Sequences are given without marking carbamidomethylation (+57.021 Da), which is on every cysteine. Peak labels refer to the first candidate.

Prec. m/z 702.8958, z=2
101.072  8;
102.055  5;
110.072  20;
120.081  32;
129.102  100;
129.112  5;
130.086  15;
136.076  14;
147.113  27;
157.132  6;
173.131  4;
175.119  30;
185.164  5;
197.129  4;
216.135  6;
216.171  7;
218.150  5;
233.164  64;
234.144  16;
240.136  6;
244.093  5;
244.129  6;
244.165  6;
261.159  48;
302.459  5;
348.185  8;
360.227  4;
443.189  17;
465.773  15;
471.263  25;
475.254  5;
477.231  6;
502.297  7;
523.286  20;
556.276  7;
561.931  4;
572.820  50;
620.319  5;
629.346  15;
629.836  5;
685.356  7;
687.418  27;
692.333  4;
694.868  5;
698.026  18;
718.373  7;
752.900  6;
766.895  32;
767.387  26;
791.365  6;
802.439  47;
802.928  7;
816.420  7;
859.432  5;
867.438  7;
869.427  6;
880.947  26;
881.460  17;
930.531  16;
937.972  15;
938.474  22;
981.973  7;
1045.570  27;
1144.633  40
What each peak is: 102.055 Imm-E | 120.081 Imm-F | 129.112 Imm-R | 175.119 y1+ | 216.135 internal-DK-CO | 233.164 a2+ | 244.129 internal-DK | 261.159 b2+ | 360.227 b3+ | 465.773 y8++ | 475.254 b4+ | 502.297 y4+ | 523.286 y9++ | 572.820 y10++ | 687.418 y6+ | 718.373 b6+ | 802.439 y7+ | 930.531 y8+ | 1045.570 y9+ | 1144.633 y10+
First choice: FIVDKDGKVVER, very strong
Elemental formula: C63H105N17O19
Mass error: -0.2 ppm
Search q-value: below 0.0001
From protein: Glutathione peroxidase (100677983, A0A7M7HDW6)

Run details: The sample was sourced from Nasonia vitripennis. The protein sample was treated with trypsin for digestion. Source instrument: Q Exactive HF.